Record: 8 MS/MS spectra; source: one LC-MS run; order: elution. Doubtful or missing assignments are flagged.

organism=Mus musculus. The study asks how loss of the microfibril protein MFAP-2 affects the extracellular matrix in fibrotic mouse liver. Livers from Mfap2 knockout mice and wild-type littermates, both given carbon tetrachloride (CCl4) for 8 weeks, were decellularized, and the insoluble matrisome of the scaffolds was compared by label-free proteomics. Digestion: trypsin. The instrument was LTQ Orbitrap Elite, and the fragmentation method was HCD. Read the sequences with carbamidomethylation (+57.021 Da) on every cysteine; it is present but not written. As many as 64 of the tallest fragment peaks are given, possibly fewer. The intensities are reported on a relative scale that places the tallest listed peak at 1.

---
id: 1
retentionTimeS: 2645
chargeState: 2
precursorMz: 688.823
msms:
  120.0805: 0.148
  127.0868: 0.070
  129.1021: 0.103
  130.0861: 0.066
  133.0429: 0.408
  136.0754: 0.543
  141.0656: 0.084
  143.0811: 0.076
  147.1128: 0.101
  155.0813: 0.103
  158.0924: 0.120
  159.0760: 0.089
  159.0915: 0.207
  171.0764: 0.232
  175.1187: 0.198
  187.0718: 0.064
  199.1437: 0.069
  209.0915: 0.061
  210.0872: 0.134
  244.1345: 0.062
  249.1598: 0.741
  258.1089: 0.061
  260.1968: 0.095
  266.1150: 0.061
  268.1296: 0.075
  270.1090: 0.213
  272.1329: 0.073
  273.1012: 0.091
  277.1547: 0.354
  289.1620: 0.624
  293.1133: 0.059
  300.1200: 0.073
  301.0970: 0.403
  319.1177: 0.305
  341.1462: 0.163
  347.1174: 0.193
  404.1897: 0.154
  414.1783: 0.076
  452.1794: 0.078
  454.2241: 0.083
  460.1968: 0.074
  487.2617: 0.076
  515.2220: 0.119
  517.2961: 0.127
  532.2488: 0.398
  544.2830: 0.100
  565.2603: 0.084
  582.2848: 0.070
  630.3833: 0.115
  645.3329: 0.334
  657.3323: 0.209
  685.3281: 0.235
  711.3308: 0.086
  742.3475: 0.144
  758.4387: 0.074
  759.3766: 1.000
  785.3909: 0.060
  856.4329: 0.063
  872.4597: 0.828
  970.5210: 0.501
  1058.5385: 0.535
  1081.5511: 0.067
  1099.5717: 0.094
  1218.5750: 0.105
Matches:
1. GTCWLNIQDNR, probability 99%
Bond coverage: 9 of 10
Fragment matches: 175.1187: y1 | 289.1620: y2 | 404.1897: y3 | 532.2488: y4 | 645.3329: y5 | 759.3766: y6 | 872.4597: y7 | 1058.5385: y8 | 1218.5750: y9 | 159.0760: b2 | 158.0924: y1-NH3 | 272.1329: y2-NH3 | 515.2220: y4-NH3 | 742.3475: y6-NH3 | 141.0656: b2-H2O | 301.0970: b3-H2O | 347.1174: CW internal | 133.0429: imm. C(cam) | 159.0915: imm. W
Probably co-isolated: LYEPDQLQELK, charge 2, m/z 688.36; its peaks: 147.1128: y1 | 260.1968: y2 | 277.1547: b2 | 517.2961: y4 | 630.3833: y5 | 758.4387: y6 | 970.5210: y8 | 1099.5717: y9

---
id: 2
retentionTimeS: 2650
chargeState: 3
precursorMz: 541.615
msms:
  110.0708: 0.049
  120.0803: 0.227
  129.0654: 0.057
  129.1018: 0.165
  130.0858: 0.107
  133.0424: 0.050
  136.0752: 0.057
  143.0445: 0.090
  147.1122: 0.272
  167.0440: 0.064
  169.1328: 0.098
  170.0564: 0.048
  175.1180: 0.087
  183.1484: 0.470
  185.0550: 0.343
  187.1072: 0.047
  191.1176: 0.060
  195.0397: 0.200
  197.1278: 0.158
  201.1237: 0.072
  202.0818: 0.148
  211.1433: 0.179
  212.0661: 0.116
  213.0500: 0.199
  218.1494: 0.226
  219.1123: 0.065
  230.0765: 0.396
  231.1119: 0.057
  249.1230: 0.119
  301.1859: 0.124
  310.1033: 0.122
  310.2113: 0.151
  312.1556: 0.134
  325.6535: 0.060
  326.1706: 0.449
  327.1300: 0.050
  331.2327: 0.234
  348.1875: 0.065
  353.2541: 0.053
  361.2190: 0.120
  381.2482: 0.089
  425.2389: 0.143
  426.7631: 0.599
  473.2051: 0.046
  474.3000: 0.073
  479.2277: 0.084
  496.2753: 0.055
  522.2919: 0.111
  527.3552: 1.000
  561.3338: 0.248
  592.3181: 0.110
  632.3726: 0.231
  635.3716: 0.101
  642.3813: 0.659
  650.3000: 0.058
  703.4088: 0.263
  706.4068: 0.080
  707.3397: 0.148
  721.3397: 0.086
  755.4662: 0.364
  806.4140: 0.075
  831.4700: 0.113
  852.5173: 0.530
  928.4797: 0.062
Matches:
1. FAGVM(ox)QAAQAASISVR, probability 90%
Bond coverage: 10 of 15
Fragment matches: 175.1180: y1 | 361.2190: y3 | 474.3000: y4 | 561.3338: y5 | 632.3726: y6 | 703.4088: y7 | 831.4700: y8 | 219.1123: b2 | 650.3000: b6 | 721.3397: b7 | 191.1176: a2 | 120.0803: imm. F
Probably co-isolated: DNPLDPVLAK, charge 2, m/z 541.30; its peaks: 147.1122: y1 | 218.1494: y2 | 230.0765: b2 | 327.1300: b3 | 331.2327: y3 | 527.3552: y5 | 642.3813: y6 | 755.4662: y7 | 852.5173: y8

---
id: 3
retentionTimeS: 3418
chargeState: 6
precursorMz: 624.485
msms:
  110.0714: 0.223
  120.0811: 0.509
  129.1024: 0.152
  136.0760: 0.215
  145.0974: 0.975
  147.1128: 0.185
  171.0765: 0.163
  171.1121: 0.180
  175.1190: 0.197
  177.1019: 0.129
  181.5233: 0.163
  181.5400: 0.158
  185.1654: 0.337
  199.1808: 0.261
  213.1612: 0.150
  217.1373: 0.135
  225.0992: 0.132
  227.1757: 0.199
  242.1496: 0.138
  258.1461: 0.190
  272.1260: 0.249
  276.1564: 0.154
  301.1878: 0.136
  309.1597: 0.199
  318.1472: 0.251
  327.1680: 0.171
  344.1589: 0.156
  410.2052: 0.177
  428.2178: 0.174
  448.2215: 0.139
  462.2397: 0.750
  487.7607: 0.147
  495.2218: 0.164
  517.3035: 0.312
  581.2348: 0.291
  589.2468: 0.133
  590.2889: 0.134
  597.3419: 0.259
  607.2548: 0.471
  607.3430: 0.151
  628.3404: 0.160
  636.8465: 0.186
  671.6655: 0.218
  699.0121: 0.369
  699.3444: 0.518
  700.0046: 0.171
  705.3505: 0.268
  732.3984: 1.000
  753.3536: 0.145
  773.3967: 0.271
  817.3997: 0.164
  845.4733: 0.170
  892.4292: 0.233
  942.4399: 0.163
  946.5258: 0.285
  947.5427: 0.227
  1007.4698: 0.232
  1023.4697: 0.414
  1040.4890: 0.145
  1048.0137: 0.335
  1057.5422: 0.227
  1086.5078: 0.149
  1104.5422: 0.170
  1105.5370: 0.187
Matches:
1. VISHAISEHVEDAGVHSGDATLMLPTQTISQGAIEK, probability 90%
Bond coverage: 10 of 35
Fragment matches: 147.1128: y1 | 276.1564: y2 | 517.3035: y5 | 732.3984: y7 | 845.4733: y8 | 946.5258: y9 | 636.8465: y12++ | 213.1612: b2 | 487.7607: b9++ | 590.2889: b17+++ | 129.1024: y1-H2O | 258.1461: y2-H2O | 628.3404: y6-NH3 | 1057.5422: y10-NH3 | 1048.0137: b21-H2O++ | 1104.5422: b22-H2O++ | 185.1654: a2 | 242.1496: GAI internal | 309.1597: PTQ-H2O internal | 327.1680: PTQ internal | 344.1589: SQGA internal | 428.2178: PTQT internal | 495.2218: EHVE internal | 110.0714: imm. H

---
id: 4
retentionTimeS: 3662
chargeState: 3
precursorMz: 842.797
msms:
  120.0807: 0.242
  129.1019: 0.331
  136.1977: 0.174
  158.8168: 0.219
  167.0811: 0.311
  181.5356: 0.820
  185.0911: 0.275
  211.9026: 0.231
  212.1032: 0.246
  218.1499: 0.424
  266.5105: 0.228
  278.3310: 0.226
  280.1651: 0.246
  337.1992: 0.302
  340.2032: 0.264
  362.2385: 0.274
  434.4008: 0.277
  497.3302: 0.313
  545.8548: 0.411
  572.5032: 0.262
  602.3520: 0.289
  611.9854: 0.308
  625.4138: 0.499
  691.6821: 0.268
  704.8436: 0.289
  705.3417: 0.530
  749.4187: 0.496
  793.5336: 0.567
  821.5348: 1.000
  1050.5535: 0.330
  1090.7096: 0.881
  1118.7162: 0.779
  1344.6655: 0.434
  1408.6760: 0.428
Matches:
1. RILNKPVPSLPNM(ox)DSVFAEAIAK, probability 90%
Bond coverage: 7 of 22
Fragment matches: 218.1499: y2 | 602.3520: y6 | 749.4187: y7 | 1050.5535: y10 | 1408.6760: y13 | 704.8436: y13++ | 625.4138: b5 | 821.5348: b7 | 129.1019: y1-H2O | 120.0807: imm. F

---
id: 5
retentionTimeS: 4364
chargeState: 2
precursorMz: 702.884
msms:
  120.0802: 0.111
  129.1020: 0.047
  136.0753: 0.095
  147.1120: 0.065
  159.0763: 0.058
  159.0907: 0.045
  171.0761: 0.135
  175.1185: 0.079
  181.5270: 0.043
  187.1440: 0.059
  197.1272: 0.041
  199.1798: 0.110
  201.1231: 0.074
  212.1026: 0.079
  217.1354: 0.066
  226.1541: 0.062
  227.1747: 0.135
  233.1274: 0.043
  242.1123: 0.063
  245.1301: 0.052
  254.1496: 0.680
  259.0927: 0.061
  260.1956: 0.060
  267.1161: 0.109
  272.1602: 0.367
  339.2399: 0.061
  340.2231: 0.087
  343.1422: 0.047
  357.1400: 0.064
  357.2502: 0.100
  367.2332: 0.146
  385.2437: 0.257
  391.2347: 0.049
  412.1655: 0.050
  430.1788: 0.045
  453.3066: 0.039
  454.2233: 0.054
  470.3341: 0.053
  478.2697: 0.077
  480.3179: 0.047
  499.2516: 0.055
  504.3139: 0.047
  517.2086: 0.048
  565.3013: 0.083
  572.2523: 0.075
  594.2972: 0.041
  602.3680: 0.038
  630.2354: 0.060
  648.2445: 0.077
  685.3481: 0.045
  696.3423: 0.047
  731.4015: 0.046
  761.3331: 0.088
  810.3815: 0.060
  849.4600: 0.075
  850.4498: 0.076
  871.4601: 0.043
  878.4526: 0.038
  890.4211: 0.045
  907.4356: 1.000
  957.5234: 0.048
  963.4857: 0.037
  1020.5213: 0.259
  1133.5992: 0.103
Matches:
1. GTILLPNMSSMLK, probability 65%
2. GTILIPNMSSMLK, probability 35%
I/L variants: identical fragment masses.
Fragment matches (best match): 147.1120: y1 | 260.1956: y2 | 391.2347: y3 | 478.2697: y4 | 565.3013: y5 | 696.3423: y6 | 810.3815: y7 | 907.4356: y8 | 454.2233: y8++ | 1020.5213: y9 | 1133.5992: y10 | 159.0763: b2 | 272.1602: b3 | 385.2437: b4 | 129.1020: y1-H2O | 890.4211: y8-NH3 | 254.1496: b3-H2O | 367.2332: b4-H2O | 480.3179: b5-H2O | 357.2502: a4 | 199.1798: IL-CO internal | 212.1026: PN internal | 217.1354: ML-CO internal | 227.1747: IL internal | 245.1301: ML internal | 343.1422: PNM internal | 517.2086: PNMSS internal | 648.2445: PNMSSM internal

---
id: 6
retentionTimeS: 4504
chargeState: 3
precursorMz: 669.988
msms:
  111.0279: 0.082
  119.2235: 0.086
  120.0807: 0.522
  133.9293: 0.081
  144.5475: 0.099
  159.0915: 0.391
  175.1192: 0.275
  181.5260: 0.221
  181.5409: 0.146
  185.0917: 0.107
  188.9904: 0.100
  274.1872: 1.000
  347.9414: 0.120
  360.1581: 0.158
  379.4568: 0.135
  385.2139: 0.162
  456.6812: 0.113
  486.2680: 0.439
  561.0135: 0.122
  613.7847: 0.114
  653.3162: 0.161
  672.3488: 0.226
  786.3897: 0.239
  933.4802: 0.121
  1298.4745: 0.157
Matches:
1. SPLSPFDTETFNWPDVR, probability 90%
Bond coverage: 7 of 16
Fragment matches: 175.1192: y1 | 274.1872: y2 | 486.2680: y4 | 672.3488: y5 | 786.3897: y6 | 185.0917: b2 | 385.2139: b4 | 360.1581: PFD internal | 120.0807: imm. F | 159.0915: imm. W

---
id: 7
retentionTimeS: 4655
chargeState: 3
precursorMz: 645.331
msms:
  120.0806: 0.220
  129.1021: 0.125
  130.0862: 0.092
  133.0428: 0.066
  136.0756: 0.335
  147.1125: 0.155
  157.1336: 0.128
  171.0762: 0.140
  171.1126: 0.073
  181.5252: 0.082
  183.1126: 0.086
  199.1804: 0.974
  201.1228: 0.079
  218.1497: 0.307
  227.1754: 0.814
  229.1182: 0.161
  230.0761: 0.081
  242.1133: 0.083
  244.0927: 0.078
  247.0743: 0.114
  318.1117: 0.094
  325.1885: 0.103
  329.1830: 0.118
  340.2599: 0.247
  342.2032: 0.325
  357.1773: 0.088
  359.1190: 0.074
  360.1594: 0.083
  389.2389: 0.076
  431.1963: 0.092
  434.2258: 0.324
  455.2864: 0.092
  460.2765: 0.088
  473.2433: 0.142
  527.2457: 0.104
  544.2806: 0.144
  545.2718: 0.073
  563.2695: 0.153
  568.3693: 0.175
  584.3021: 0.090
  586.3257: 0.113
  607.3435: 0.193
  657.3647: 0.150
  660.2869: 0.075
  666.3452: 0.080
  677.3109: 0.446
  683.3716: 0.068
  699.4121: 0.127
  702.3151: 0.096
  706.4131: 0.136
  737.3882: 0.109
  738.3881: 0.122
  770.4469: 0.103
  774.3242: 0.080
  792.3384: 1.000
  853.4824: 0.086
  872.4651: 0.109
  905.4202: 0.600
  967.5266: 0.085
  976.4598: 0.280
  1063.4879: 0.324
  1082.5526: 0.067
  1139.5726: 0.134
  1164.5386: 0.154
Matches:
1. ILLLDMATSALDNESEAK, probability 99%
Bond coverage: 14 of 17
Fragment matches: 147.1125: y1 | 218.1497: y2 | 434.2258: y4 | 563.2695: y5 | 677.3109: y6 | 792.3384: y7 | 905.4202: y8 | 976.4598: y9 | 1063.4879: y10 | 1164.5386: y11 | 227.1754: b2 | 340.2599: b3 | 568.3693: b5 | 699.4121: b6 | 770.4469: b7 | 129.1021: y1-H2O | 130.0862: y1-NH3 | 201.1228: y2-NH3 | 329.1830: y3-H2O | 660.2869: y6-NH3 | 774.3242: y7-H2O | 853.4824: b8-H2O | 199.1804: a2 | 229.1182: LD internal | 230.0761: DN internal | 244.0927: NE internal | 247.0743: DM internal | 318.1117: DMA internal | 342.2032: LLD internal | 359.1190: DNE internal | 360.1594: LDM internal | 431.1963: LDMA internal | 455.2864: LLLD internal | 473.2433: LLDM internal
Probably co-isolated: LNAGEVVIGDGGFVFALEK, charge 3, m/z 645.68; its peaks: 389.2389: y3 | 460.2765: y4 | 584.3021: b6 | 607.3435: y5 | 683.3716: b7 | 706.4131: y6 | 967.5266: y9 | 1082.5526: b12 | 1139.5726: y11

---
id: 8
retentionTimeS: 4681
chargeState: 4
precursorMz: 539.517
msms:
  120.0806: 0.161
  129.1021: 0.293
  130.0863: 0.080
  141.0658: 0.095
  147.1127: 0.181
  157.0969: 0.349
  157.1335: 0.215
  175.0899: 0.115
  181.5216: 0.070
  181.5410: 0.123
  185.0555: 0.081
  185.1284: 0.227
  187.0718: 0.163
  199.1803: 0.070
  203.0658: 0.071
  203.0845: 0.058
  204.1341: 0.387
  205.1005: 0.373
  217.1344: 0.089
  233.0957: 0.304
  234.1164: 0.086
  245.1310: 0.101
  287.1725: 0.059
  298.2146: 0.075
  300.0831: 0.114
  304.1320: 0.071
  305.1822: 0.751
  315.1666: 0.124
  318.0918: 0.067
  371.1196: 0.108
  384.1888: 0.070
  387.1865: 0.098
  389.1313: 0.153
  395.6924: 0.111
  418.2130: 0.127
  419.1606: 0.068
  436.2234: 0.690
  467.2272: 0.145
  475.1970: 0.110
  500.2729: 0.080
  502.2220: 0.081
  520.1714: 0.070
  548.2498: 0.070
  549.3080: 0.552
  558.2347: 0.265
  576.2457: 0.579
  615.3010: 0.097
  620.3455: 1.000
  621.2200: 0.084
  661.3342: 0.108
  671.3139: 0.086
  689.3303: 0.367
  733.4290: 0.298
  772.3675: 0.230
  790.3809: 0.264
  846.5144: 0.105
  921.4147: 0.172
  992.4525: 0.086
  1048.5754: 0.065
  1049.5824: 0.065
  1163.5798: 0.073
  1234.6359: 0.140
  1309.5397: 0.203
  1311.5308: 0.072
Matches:
1. KADCTITMADSDLLALMTGK, probability 99%
Bond coverage: 16 of 19
Fragment matches: 147.1127: y1 | 204.1341: y2 | 305.1822: y3 | 436.2234: y4 | 549.3080: y5 | 620.3455: y6 | 733.4290: y7 | 846.5144: y8 | 1048.5754: y10 | 1234.6359: y12 | 315.1666: b3 | 475.1970: b4 | 576.2457: b5 | 689.3303: b6 | 790.3809: b7 | 395.6924: b7++ | 921.4147: b8 | 992.4525: b9 | 1309.5397: b12 | 129.1021: y1-H2O | 130.0863: y1-NH3 | 418.2130: y4-H2O | 558.2347: b5-H2O | 671.3139: b6-H2O | 772.3675: b7-H2O | 287.1725: a3 | 548.2498: a5 | 661.3342: a6 | 157.1335: LA-CO internal | 175.0899: MA-CO internal | 185.0555: DS-H2O internal | 185.1284: LA internal | 187.0718: AD internal | 203.0658: DS internal | 203.0845: MA internal | 205.1005: TM-CO internal | 233.0957: TM internal | 245.1310: LM internal | 298.2146: LLA internal | 300.0831: DSD-H2O internal | 304.1320: TMA internal | 318.0918: DSD internal | 389.1313: ADSD internal | 419.1606: TMAD internal | 1049.5824: y10 isotope